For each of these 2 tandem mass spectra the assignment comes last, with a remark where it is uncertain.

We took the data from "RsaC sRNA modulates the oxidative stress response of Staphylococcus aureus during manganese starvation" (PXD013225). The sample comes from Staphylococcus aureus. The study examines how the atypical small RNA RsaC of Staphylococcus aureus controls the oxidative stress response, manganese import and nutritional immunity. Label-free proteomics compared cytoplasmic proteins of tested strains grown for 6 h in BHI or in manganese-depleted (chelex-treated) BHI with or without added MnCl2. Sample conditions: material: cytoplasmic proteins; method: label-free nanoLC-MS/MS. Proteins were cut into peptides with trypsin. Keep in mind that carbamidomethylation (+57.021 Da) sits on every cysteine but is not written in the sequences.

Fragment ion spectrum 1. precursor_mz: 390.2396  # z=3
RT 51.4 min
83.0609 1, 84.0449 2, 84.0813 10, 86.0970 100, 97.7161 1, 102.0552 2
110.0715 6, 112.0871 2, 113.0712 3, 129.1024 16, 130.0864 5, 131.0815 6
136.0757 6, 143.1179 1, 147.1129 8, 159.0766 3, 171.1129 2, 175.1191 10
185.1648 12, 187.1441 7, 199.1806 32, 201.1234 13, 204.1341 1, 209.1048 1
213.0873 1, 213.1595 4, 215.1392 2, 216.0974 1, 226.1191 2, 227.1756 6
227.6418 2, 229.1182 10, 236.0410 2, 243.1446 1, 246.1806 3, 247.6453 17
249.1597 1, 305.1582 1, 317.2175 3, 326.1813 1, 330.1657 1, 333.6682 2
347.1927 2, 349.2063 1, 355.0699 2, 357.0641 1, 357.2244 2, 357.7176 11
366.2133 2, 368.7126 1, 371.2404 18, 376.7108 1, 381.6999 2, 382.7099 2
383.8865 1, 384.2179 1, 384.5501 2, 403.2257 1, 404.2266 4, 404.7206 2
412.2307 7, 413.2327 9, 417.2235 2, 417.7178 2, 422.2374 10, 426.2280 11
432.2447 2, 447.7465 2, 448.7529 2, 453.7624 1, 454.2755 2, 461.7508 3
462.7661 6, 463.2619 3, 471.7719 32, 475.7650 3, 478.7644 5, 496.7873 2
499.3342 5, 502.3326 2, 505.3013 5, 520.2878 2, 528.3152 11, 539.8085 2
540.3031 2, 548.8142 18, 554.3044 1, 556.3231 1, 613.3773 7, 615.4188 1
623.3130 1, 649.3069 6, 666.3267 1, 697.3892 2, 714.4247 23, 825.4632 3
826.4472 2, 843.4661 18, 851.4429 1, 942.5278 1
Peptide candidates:
1. IIVETNKPVR, probability 0.70
2. LLVETNKPVR, probability 0.25
What each peak is for the leading candidate:
84.04: imm. E-H2O
84.08: imm. K-NH3
86.10: imm. L/I
102.06: imm. E
112.09: imm. R-NH3
175.12: y1
185.16: IV-CO internal
199.18: a2
201.12: VE-CO internal
213.16: IV internal
216.10: TN internal
227.18: b2
229.12: VE internal
243.14: NK internal
330.17: VET internal
349.21: y6-NH3^2
357.72: y6^2
371.24: y3
413.23: y7-H2O^2
422.24: y7^2
462.77: y8-H2O^2
463.26: y8-NH3^2
471.77: y8^2
499.33: y4
528.32: y9^2
613.38: y5
714.42: y6
825.46: y7-H2O
826.45: y7-NH3
843.47: y7
942.53: y8

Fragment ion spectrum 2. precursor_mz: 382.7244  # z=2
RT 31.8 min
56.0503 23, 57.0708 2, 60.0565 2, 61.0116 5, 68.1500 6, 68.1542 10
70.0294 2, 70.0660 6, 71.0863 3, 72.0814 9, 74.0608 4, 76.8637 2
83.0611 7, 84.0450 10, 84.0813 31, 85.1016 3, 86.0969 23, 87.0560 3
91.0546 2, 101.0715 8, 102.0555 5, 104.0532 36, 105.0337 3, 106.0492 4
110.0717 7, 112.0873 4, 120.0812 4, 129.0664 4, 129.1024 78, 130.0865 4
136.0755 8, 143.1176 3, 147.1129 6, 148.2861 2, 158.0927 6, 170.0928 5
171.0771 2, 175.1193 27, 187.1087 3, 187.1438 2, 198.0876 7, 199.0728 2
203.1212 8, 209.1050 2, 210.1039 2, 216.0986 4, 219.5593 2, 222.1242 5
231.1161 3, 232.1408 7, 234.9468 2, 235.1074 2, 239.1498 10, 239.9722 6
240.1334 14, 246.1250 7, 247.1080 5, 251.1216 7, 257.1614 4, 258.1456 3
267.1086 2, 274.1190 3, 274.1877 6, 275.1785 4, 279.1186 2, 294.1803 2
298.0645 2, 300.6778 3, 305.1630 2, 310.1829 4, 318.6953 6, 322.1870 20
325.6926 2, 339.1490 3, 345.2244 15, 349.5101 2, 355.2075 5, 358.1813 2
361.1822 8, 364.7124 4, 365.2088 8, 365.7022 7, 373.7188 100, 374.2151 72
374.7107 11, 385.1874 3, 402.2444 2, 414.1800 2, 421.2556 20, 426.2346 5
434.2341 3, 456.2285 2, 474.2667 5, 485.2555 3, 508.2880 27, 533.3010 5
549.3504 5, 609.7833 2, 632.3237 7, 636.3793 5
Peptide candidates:
1. AGKLYGR, probability 0.65
What each peak is:
84.08: imm. K-NH3
86.10: imm. L/I
101.07: a2
112.09: imm. R-NH3
129.07: b2
136.08: imm. Y
158.09: y1-NH3
175.12: y1
232.14: y2
239.15: b3-H2O
240.13: b3-NH3
257.16: b3
310.18: y5-NH3^2
318.70: y5^2
373.72: prec-H2O^2
374.22: prec-NH3^2
508.29: y4
636.38: y5